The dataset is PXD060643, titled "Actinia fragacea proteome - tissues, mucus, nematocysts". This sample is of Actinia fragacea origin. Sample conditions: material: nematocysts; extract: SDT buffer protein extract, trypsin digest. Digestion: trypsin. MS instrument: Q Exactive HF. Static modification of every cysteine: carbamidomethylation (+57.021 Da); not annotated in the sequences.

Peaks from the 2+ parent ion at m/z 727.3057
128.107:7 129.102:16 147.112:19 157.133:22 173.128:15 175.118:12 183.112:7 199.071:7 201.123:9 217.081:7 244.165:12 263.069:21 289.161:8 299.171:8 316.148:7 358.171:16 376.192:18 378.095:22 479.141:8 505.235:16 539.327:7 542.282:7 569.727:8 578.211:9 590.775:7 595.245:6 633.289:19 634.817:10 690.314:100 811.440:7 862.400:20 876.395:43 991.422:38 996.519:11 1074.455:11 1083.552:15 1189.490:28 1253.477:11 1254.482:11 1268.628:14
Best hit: VTDM[Oxidation]DWGQESNR
Estimated probability: 99%
Modified residues: oxidation on M4
Monoisotopic mass: 1452.5940 Da
Error: +2.0 ppm
Backbone bonds with an ion: 10 of 11
Source protein: Actin-related protein 2/3 complex subunit (LOC116291185, A0A6P8HNC4)
Residues: 58-69
Identified fragments: 173.128 a2+ | 175.118 y1+ | 183.112 b2-H2O+ | 199.071 int(TD-H2O) | 201.123 b2+ | 217.081 int(TD) | 263.069 int(DM[Oxidation]) | 289.161 y2+ | 316.148 b3+ | 376.192 y3+ | 378.095 int(DM[Oxidation]D) | 479.141 int(TDM[Oxidation]D) | 505.235 y4+ | 569.727 y9++ | 578.211 b5+ | 633.289 y5+ | 690.314 y6+ | 876.395 y7+ | 991.422 y8+ | 1074.455 y9-CH4SO+ | 1189.490 y10-CH4SO+ | 1253.477 y10+ | 1254.482 y10+ M+1